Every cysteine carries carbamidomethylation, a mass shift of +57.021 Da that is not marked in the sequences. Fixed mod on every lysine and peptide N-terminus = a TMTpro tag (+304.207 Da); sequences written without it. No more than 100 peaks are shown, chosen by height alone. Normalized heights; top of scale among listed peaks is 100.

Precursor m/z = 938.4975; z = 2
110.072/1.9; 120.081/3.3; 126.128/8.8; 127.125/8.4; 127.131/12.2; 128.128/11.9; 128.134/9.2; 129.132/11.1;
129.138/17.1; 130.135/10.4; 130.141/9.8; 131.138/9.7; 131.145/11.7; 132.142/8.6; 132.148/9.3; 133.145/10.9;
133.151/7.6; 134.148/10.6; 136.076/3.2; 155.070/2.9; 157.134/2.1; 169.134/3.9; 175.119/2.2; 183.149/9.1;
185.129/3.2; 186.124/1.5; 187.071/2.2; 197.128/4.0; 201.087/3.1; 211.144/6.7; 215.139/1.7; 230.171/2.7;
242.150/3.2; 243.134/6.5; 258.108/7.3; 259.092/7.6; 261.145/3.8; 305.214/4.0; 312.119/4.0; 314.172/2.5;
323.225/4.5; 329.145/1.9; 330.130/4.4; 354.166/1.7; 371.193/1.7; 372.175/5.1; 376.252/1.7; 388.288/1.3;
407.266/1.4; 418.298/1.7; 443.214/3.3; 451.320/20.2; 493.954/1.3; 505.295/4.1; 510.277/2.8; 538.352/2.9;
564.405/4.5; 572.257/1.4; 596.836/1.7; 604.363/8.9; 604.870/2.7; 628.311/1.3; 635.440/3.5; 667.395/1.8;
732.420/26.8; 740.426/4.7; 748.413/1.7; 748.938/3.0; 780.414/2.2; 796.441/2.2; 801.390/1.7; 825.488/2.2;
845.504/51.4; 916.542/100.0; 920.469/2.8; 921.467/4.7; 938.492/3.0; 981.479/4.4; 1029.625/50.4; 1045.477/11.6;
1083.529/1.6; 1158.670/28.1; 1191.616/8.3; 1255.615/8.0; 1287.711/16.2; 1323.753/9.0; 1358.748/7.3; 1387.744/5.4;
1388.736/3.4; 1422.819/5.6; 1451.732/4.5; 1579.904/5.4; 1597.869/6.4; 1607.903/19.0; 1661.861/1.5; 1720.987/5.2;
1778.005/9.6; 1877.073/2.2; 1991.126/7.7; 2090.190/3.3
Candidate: AEVQLALEEAEGALE, probability 0.99
Theoretical neutral mass: 1874.9798 Da; Precursor mass error: +0.4 ppm; Bonds covered: 11 of 14; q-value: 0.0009; Neutral mass: 1874.980 Da; Order not fixed by the main ion series: E11-A13, L14-E15
Fragment matches:
916.542: b6
845.504: b5
1029.625: b7
1158.670: b8
732.420: b4
129.138: reporter
1287.711: b9
127.131: reporter
128.128: reporter
131.145: reporter
129.132: reporter
133.145: reporter
134.148: reporter
130.135: reporter
130.141: reporter
131.138: reporter
132.148: reporter
128.134: reporter
604.363: b3
126.128: reporter
132.142: reporter
127.125: reporter
1255.615: y12-NH3
133.151: reporter
259.092: int. EE
1358.748: b10
258.108: int. AEG
243.134: y2-H2O
372.175: int. LEE
330.130: int. EEA
505.295: b2
312.119: int. EEA-H2O
305.214: cleaved tag
261.145: y2
443.214: int. ALEE
242.150: int. QL
185.129: int. LA
201.087: int. EA
938.492: prec²⁺
314.172: y3-H2O
187.071: int. EG
157.134: int. LA-CO
329.145: int. AEGA
376.252: b1
371.193: y4-H2O
354.166: int. LEE-H2O

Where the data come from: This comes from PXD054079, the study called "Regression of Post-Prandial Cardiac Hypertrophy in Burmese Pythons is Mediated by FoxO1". Sample origin: Python bivittatus. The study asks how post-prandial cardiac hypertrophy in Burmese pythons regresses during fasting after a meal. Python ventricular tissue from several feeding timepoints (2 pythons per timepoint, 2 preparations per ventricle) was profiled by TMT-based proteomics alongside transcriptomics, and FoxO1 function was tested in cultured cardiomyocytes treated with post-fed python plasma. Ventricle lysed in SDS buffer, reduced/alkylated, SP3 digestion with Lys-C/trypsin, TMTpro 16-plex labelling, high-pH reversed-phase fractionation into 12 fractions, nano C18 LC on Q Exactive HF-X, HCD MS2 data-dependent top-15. Conditions of this sample: material: heart ventricle tissue; mixed: pooled feeding timepoints (TMT multiplex). Proteins were cut into peptides with trypsin. Acquisition instrument: Q Exactive HF-X. Fragments with a clear isotope pattern were recalculated as singly charged ions.